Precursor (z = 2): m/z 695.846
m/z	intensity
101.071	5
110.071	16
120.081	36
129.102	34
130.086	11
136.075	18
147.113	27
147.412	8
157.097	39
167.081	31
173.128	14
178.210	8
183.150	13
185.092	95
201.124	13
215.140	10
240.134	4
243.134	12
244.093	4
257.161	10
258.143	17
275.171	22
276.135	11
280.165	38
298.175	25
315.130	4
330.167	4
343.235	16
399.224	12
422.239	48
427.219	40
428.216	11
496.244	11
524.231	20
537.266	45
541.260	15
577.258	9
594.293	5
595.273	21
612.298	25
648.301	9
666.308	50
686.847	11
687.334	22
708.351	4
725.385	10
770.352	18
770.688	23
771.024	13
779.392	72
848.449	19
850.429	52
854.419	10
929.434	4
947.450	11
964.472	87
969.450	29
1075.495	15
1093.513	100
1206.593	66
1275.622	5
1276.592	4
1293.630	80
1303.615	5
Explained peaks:
y1 +K	147.113
y2 +Q	275.171
y3 +F	422.239
y4 +D	537.266
y5 +E	666.308
y6 +L	779.392
y7 +A	850.429
y8 +N	964.472
y9 +E	1093.513
y10 +I	1206.593
y11 +S	1293.630
b2 +PS	185.092
b3 +I	298.175
b4 +E	427.219
b5 +N	541.260
b6 +A	612.298
b7 +L	725.385
b8 +E	854.419
b9 +D	969.450
y1-H2O	129.102
y1-NH3	130.086
y2-H2O	257.161
y2-NH3	258.143
y5-H2O	648.301
y8-NH3	947.450
y9-H2O	1075.495
y11-H2O	1275.622
y11-NH3	1276.592
b2-H2O	167.081
b3-H2O	280.165
b5-NH3	524.231
b6-H2O	594.293
b6-NH3	595.273
b7-NH3	708.351
a2	157.097
a4	399.224
parent-H2O++	686.847
parent-NH3++	687.334
int(SI-CO)	173.128
int(SI)	201.124
int(IE-CO)	215.140
int(IE)	243.134
int(EN)	244.093
int(FQ)	276.135
int(ENA)	315.130
int(SIE)	330.167
int(IENA)	428.216
imm. Q	101.071
imm. F	120.081
Possible identities: {"PSIENALEDFQK": 0.99}
Calculated mass: 1389.6776 Da
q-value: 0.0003
Termini: one end was not made by the enzyme
Residues the ladder does not order: none

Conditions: Sample conditions: run type: standard; material: synthetic tryptic peptide pool. Run on Orbitrap Fusion ETD, fragmented with HCD. The peptides are synthetic standards.